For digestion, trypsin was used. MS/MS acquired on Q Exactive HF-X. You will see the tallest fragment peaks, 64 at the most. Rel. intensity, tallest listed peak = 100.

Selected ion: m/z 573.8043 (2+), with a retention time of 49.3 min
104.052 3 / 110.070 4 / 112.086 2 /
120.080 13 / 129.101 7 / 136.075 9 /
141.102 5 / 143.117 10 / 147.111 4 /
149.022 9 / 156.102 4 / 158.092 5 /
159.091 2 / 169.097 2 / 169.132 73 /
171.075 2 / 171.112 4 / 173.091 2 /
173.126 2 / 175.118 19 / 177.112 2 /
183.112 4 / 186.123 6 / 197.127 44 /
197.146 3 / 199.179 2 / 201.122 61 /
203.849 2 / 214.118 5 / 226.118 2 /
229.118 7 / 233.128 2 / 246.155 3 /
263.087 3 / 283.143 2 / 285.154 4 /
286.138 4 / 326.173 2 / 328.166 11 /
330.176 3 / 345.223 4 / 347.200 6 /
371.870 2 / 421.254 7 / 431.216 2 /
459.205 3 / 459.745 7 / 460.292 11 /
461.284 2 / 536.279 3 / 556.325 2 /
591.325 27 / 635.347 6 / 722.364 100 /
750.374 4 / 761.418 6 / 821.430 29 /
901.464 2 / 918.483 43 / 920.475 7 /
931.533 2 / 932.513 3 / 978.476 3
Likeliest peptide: DIPVMMLTAR
Probability correct: 99%
Modified residues: none; Elemental formula: C49H87N13O14S2; Calculated mass: 1145.5937 Da; Bond coverage: 8 of 9; Observed mass: 1145.594 Da; Order not fixed by the main ion series: D1-I2
Peak labels: 104.052 = imm(M), 112.086 = imm(R-NH3), 158.092 = y1-NH3+, 169.132 = int. PV-CO, 173.091 = int. TA, 175.118 = y1+, 197.127 = int. PV, 201.122 = a2+, 229.118 = b2+, 246.155 = y2+, 263.087 = int. MM, 326.173 = b3+, 328.166 = int. PVM, 330.176 = y3-NH3+, 347.200 = y3+, 459.205 = int. PVMM, 459.745 = y8++, 460.292 = y4+, 591.325 = y5+, 722.364 = y6+, 821.430 = y7+, 901.464 = b8+, 918.483 = y8+